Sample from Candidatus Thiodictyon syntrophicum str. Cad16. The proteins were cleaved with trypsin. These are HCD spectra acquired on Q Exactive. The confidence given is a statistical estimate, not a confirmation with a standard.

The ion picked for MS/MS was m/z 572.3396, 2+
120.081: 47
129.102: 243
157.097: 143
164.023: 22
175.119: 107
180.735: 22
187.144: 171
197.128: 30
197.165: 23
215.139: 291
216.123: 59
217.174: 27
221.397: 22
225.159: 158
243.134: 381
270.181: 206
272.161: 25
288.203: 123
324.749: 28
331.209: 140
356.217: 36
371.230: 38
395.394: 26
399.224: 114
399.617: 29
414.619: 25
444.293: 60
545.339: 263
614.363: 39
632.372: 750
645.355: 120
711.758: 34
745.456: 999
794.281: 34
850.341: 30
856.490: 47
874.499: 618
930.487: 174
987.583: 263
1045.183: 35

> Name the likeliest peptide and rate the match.
GVLELSTIGVR 99%

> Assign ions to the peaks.
* 129.102 = a2+
* 157.097 = b2+
* 175.119 = y1+
* 187.144 = int. TI-CO
* 197.128 = int. TI-H2O
* 215.139 = int. TI
* 243.134 = int. LE
* 270.181 = b3+
* 272.161 = int. TIG
* 331.209 = y3+
* 356.217 = int. LEL
* 371.230 = a4+
* 399.224 = b4+
* 444.293 = y4+
* 545.339 = y5+
* 614.363 = y6-H2O+
* 632.372 = y6+
* 745.456 = y7+
* 856.490 = y8-H2O+
* 874.499 = y8+
* 987.583 = y9+

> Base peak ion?
You are looking at y7+ at m/z 745.456, which corresponds to the last 7 residues (LSTIGVR), charge 1+.

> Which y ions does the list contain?
y1, y3, y4, y5, y6, y7, y8 and y9.

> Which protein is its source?
Cyclic nucleotide-binding domain-containing protein (THSYN_08155, A0A2K8U5U6), residues 140 to 150.

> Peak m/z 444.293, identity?
The annotation at m/z 444.293 is y4+, which stands for the last 4 residues (IGVR), charge 1+.